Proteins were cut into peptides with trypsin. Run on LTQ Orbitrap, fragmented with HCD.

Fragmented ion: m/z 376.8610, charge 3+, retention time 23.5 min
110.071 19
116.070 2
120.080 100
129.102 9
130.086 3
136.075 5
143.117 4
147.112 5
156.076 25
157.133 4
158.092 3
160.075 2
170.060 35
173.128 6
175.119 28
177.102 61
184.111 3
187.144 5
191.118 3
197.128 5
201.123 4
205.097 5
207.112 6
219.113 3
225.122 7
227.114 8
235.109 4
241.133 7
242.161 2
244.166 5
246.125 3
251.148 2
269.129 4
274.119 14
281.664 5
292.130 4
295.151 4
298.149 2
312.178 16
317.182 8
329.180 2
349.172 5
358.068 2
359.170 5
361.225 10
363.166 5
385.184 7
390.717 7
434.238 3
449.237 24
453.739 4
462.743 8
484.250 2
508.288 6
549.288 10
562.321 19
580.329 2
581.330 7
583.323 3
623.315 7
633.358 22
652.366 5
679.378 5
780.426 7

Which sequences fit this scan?
GFGSFALHHR
Match probability: 99%

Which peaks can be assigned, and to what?
imm(F) (120.080), a2 (177.102), y1 (175.119), y3 (449.237), y5 (633.358), y4 (562.321), imm(H) (110.071), y2 (312.178), int FGS-H2O (274.119), y8++ (462.743), y5++ (317.182), y6 (780.426), y3++ (225.122), y6++ (390.717), int SF-CO (207.112), int GSFA (363.166), y4++ (281.664), b2 (205.097), y8-H2O++ (453.739), y2-NH3 (295.151), int SF (235.109), int FGS (292.130), int FA-CO (191.118), y1-NH3 (158.092), int FA (219.113), int LH (251.148)

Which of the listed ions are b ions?
b2.

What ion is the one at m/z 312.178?
Peak m/z 312.178 -> y2: the last 2 residues (HR), charge 1+.

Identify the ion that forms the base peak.
The ion imm(F) gives the peak at m/z 120.080; it corresponds to the immonium ion of phenylalanine.

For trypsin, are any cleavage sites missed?
Missed cleavages: none.